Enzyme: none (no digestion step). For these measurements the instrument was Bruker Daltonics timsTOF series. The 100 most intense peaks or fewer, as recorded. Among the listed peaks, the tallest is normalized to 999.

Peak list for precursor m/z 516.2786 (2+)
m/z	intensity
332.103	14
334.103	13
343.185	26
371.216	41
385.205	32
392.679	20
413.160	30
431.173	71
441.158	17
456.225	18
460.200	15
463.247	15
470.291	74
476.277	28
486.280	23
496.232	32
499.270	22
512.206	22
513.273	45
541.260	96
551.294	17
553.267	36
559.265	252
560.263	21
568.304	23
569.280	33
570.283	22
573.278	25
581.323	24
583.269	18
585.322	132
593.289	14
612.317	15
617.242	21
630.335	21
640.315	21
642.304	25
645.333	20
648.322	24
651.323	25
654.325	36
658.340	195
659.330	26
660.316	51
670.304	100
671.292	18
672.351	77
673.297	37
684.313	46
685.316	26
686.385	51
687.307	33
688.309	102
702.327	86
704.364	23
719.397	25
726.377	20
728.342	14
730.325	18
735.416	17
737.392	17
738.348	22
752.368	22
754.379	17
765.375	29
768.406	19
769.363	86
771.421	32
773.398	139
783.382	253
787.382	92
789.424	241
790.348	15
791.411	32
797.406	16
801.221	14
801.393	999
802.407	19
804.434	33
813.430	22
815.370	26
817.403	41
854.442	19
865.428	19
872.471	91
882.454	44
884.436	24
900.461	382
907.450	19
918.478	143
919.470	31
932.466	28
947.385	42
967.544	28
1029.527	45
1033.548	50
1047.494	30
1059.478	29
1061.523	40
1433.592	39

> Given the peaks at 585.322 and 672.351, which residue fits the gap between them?
A difference of 87.029 is observed; it matches serine (S), residue mass 87.032.

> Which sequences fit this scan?
IEKVDSEVL
Assignment confidence: very high, 99%
Not ruled out: nothing close

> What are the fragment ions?
801.393 b7; 900.461 b8; 783.382 b7-H2O; 789.424 y7; 918.478 y8; 773.398 a7; 585.322 b5; 872.471 a8; 672.351 b6; 470.291 b4; 431.173 VDSE internal; 882.454 b8-H2O; 371.216 b3; 654.325 b6-H2O; 771.421 y7-H2O; 919.470 y8 isotope; 568.304 b5-NH3; 392.679 b7-NH3^2+; 802.407 b7 isotope; 332.103 DSE internal

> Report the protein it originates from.
MMS19 nucleotide excision repair protein homolog (MMS19, Q96T76), residues 264 to 272.

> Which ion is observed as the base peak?
Ion b7 is the peak at m/z 801.393: the first 7 residues (IEKVDSE), charge 1+.